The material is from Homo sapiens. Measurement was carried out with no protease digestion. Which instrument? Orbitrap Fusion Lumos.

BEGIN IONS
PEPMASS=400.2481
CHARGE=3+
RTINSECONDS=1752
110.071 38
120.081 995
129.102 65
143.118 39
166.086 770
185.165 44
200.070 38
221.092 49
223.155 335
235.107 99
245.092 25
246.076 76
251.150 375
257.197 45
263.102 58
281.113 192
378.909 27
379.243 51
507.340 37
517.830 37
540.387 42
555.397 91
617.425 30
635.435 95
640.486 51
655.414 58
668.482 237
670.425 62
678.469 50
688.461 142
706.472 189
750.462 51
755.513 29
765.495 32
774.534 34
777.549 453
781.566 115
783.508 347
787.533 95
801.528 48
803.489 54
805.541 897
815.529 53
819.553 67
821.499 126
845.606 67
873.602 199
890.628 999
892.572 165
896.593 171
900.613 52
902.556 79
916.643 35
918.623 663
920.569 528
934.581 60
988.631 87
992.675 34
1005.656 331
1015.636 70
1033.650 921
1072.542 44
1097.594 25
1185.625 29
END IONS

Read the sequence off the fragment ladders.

For the precursor at m/z 400.2481 in charge state 3+, the neutral mass is 1197.722 Da.

b series read N-terminus first; origin at a proton (1.007):
b2 251.150: +250.143 = perhaps H + L/I (order unknown)
b3 379.243: +128.093 = K
b4 507.340: +128.097 = K
b5 635.435: +128.095 = K
b6 706.472: +71.037 = A
b7 805.541: +99.069 = V
b8 918.623: +113.082 = L/I
b9 1033.650: +115.027 = D
Interval from the last b ion to the full peptide (MH+ less H2O): 147.07 = F

Reading, N- to C-terminus: [250.143]KKKAVLDF (unresolved stretches are given as masses). Mass does not tell L from I, so L stands for either.

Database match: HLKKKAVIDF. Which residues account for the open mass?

250.143: HL, 250.143 by calculation
Whole peptide: calculated 1197.723 Da, measured 1197.722.

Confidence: very strong, 99%
Ions assigned: 166.086 [y1]; 281.113 [y2]; 251.150 [b2]; 379.243 [b3]; 507.340 [b4]; 635.435 [b5]; 706.472 [b6]; 805.541 [b7]; 918.623 [b8]; 1033.650 [b9]; 263.102 [y2-18]; 617.425 [b5-18]; 688.461 [b6-18]; 787.533 [b7-18]; 900.613 [b8-18]; 1015.636 [b9-18]; 223.155 [a2]; 777.549 [a7]; 890.628 [a8]; 1005.656 [a9]; 257.197 [internal-KK]; 110.071 [immonium H]; 120.081 [immonium F]